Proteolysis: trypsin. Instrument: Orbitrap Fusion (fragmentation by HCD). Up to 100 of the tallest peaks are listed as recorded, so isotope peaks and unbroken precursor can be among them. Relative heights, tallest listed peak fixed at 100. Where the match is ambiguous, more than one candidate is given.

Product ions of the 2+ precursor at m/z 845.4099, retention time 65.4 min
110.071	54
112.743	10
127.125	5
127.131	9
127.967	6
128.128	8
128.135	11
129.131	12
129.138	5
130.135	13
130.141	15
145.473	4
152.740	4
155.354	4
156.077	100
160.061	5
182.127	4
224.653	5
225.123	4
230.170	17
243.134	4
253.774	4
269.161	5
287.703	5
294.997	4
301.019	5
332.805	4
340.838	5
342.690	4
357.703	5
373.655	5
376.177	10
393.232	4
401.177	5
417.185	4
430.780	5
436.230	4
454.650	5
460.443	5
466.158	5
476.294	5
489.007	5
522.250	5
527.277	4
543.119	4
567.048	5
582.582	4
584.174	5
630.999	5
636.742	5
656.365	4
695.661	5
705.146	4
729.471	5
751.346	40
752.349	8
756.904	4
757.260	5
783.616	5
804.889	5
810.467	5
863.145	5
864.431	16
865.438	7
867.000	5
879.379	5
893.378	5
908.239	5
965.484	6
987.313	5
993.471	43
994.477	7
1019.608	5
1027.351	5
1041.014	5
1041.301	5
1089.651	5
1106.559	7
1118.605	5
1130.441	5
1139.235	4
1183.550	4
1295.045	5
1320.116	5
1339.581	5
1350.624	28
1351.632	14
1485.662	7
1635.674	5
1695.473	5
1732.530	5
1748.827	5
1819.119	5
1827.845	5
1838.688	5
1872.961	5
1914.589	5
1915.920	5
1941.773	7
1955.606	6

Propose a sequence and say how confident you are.
[TMT6plex]-YNEDLELEDAIH (firm, 99%)

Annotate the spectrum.
110.07 (immonium H), 127.13 (tag reporter), 127.13 (tag reporter), 128.13 (tag reporter), 128.14 (tag reporter), 129.13 (tag reporter), 129.14 (tag reporter), 130.14 (tag reporter), 130.14 (tag reporter), 156.08 (y1+), 225.12 (LE-H2O internal), 230.17 (tag ion), 243.13 (LE internal), 269.16 (y2+), 393.23 (b1+), 751.35 (b4+), 752.35 (b4+ M+1), 864.43 (b5+), 865.44 (b5+ M+1), 965.48 (a6+), 993.47 (b6+), 994.48 (b6+ M+1), 1106.56 (b7+), 1183.55 (y10+), 1350.62 (b9+), 1351.63 (b9+ M+1)